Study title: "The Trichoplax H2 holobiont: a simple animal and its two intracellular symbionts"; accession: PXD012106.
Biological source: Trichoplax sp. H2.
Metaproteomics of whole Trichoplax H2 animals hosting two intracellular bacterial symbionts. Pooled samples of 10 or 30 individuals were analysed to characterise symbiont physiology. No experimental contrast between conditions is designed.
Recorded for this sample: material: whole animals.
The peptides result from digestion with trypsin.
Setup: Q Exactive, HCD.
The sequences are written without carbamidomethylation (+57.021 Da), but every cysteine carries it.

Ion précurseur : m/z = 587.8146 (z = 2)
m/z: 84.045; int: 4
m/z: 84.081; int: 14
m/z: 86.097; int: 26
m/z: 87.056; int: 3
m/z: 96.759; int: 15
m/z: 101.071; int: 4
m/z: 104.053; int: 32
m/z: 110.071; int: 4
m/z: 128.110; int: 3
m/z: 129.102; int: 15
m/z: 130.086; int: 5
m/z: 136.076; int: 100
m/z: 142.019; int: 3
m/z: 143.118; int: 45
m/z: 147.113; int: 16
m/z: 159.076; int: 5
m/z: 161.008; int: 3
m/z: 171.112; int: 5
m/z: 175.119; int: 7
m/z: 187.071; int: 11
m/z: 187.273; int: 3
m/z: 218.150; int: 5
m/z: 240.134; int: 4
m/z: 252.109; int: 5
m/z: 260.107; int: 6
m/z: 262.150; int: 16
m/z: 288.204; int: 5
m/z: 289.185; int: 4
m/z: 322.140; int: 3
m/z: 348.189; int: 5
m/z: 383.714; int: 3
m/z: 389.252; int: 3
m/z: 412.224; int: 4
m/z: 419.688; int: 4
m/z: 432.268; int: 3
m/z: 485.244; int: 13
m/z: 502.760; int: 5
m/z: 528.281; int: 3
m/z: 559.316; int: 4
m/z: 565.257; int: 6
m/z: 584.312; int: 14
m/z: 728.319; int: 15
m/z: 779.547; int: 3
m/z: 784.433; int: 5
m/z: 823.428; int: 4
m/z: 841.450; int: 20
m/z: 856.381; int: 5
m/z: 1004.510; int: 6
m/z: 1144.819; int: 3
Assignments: y1 +K 147.113 | y3 +NS 348.189 | y4 +H 485.244 | y5 +V 584.312 | y7 +TV 784.433 | y8 +G 841.450 | y9 +Y 1004.510 | y9++ 502.760 | b2 +GL 171.112 | y1-H2O 129.102 | y1-NH3 130.086 | y7-H2O++ 383.714 | y8-H2O 823.428 | y8-H2O++ 412.224 | a2 143.118 | GT internal 159.076 | HN internal 252.109 | YGT internal 322.140 | imm K-NH3 84.081 | imm L/I 86.097 | imm N 87.056 | imm H 110.071 | imm Y 136.076
Top candidate: GLYGTVVHNSK
Posterior probability: 99%
Mods: none; Chemical formula: C52H83N15O16; Monoisotopic mass: 1173.6142 Da; Precursor mass error: +0.4 ppm; Intensity explained: 66%; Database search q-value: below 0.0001